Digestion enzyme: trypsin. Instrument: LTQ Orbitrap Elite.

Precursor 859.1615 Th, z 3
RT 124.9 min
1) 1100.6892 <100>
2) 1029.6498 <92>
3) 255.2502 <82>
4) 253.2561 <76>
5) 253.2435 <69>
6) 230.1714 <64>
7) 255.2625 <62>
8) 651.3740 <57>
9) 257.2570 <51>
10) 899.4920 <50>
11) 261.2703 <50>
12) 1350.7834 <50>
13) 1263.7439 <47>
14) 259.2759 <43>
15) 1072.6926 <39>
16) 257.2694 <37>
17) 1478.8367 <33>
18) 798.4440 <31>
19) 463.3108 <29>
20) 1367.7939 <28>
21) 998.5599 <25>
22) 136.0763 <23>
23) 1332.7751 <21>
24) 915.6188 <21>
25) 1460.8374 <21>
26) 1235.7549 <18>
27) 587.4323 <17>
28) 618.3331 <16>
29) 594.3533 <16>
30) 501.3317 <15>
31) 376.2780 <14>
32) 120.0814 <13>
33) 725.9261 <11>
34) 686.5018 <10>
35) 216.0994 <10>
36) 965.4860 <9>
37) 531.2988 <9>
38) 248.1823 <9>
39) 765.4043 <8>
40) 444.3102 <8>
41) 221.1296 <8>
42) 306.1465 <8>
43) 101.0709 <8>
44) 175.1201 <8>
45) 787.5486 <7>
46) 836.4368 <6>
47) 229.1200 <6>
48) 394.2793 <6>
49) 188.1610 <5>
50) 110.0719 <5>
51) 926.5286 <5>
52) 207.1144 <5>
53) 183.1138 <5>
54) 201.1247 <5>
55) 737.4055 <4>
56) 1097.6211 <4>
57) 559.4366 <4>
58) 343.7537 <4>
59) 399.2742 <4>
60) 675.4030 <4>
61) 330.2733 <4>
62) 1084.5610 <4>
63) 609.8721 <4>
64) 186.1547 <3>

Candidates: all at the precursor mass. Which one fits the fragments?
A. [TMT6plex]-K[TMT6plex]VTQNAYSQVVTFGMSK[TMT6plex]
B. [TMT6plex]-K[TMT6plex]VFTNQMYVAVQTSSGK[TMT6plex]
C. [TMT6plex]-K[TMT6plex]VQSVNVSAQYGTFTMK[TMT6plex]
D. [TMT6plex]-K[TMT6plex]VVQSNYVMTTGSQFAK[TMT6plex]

[TMT6plex]-K[TMT6plex]VTQNAYSQVVTFGMSK[TMT6plex] (A).

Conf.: 99%
Peaks accounted for: 1100.6892 [b6], 1029.6498 [b5], 230.1714 [whole tag], 651.3740 [y4], 899.4920 [y6], 1350.7834 [b8], 1263.7439 [b7], 1072.6926 [a6], 1478.8367 [b9], 798.4440 [y5], 463.3108 [y2], 998.5599 [y7], 136.0763 [Y immonium], 1332.7751 [b8-H2O], 1460.8374 [b9-H2O], 1235.7549 [a7], 587.4323 [b1], 594.3533 [y3], 376.2780 [y1], 120.0814 [F immonium], 686.5018 [b2], 216.0994 [int(SQ)], 765.4043 [y12-NH3^2+], 306.1465 [int(TFG)], 101.0709 [Q immonium], 787.5486 [b3], 394.2793 [b3^2+], 183.1138 [int(VT-H2O)], 201.1247 [int(VT)], 1097.6211 [y8], 559.4366 [a1], 343.7537 [b2^2+]